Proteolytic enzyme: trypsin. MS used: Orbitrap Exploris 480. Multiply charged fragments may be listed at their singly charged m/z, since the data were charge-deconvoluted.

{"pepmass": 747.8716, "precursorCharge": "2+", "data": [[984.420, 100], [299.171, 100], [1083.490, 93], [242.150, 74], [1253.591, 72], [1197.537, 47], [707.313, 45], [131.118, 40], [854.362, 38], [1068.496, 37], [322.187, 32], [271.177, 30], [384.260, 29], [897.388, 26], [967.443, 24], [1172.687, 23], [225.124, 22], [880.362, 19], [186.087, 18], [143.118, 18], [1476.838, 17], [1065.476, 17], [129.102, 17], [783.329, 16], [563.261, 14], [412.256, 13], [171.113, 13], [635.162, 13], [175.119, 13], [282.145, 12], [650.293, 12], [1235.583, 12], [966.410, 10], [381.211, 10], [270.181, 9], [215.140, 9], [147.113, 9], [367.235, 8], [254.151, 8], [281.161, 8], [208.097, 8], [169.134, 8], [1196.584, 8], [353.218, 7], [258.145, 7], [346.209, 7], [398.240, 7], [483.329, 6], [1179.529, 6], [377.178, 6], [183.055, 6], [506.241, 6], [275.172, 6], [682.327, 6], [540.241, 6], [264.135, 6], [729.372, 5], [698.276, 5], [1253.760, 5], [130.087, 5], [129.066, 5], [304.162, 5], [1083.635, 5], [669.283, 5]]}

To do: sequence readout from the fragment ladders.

Precursor neutral mass is 1493.729 Da (m/z 747.8716, charge state 2+).

The y ladder begins at 19.018 (water plus a proton) and is read from the C-terminus:
y1 147.113: +128.095 = K
y2 275.172: +128.059 = Q
y3 346.209: +71.037 = A
y4 506.241: +160.032 = C(+57.02)
y5 563.261: +57.020 = G
y6 650.293: +87.032 = S
y7 707.313: +57.020 = G
y8 897.388: +190.075 = W(+3.99)
y9 984.420: +87.032 = S
y10 1083.490: +99.070 = V
y11 1196.584: +113.094 = L/I
y12 1253.591: +57.007 = G
MH+ exceeds the last y ion by 241.14, corresponding to tentatively L/I + Q, order unknown

b series, N-terminal end first, starting from the mass of a proton (1.007):
b2 242.150: +241.143 = tentatively L/I + Q, order unknown
b3 299.171: +57.021 = G
b4 412.256: +113.085 = L/I

The steps fix [241.143]GLVSW[Trp->Kynurenin]GSGC[Carbamidomethyl]AQK, where a mass stands for residues that they leave open. L stands for leucine or isoleucine, which have the same mass.

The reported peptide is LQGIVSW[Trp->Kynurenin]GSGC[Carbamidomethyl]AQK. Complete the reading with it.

241.143: LQ, 241.143 by calculation
The whole peptide comes to 1493.730 Da, against 1493.729 measured.

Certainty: 0.90
Interpreted peaks:
y1	147.11
y2	275.17
y3	346.21
y4	506.24
y5	563.26
y6	650.29
y7	707.31
y8	897.39
y9	984.42
y10	1083.49
y11	1196.58
y12	1253.59
b2	242.15
b3	299.17
b4	412.26
y1-H2O	129.10
y1-NH3	130.09
y2-NH3	258.15
y8-NH3	880.36
y9-H2O	966.41
y10-H2O	1065.48
y12-H2O	1235.58
y13-H2O++	682.33
b2-NH3	225.12
b3-H2O	281.16
b3-NH3	282.15
a3	271.18
a4	384.26
internal-GI-CO	143.12
internal-GI	171.11
internal-QG	186.09
internal-GIV	270.18
internal-QGIV	398.24